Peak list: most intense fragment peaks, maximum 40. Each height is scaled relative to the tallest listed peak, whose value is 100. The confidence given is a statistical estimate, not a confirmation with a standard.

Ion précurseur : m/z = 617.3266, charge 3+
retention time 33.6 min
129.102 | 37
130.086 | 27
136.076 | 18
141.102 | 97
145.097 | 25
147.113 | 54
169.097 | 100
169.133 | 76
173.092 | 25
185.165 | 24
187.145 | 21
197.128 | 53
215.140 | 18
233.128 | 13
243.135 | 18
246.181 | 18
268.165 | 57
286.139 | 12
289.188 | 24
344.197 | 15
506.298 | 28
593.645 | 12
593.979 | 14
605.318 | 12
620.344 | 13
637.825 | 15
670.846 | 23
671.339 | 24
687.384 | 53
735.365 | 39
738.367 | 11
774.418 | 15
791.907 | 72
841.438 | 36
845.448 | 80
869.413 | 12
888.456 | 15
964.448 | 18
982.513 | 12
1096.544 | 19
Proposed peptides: {"APVIEMINHPQNPYVK": "99%"}
Mods: none
Elemental formula: C84H132N22O23S
Intensity explained: 74%
Bond coverage: 13 of 15
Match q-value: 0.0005
Source protein: Cyclic di-GMP-binding protein (bcsB, Q8X5L8)
Protein positions: 298-313
Organism: Escherichia coli
Order taken from the database: P10-Q11, P13-Y14
Assignments: 129.102 [y1-H2O] | 130.086 [y1-NH3] | 136.076 [Imm-Y] | 141.102 [a2] | 147.113 [y1] | 169.097 [b2] | 169.133 [int(PV-CO)] | 197.128 [int(PV)] | 215.140 [int(IE-CO)] | 243.135 [int(IE)] | 246.181 [y2] | 268.165 [b3] | 506.298 [y4] | 593.645 [y15 3+] | 593.979 [y15 3+ iso1] | 605.318 [y10 2+] | 620.344 [y5] | 670.846 [y11 2+] | 735.365 [y12 2+] | 791.907 [y13 2+] | 841.438 [y14 2+] | 845.448 [y7] | 982.513 [y8] | 1096.544 [y9]

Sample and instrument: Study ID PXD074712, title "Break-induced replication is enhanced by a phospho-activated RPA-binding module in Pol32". Species in the dataset: Escherichia coli and Saccharomyces cerevisiae. Digested with trypsin. The spectra come from Orbitrap Exploris 480, and fragmentation was by HCD.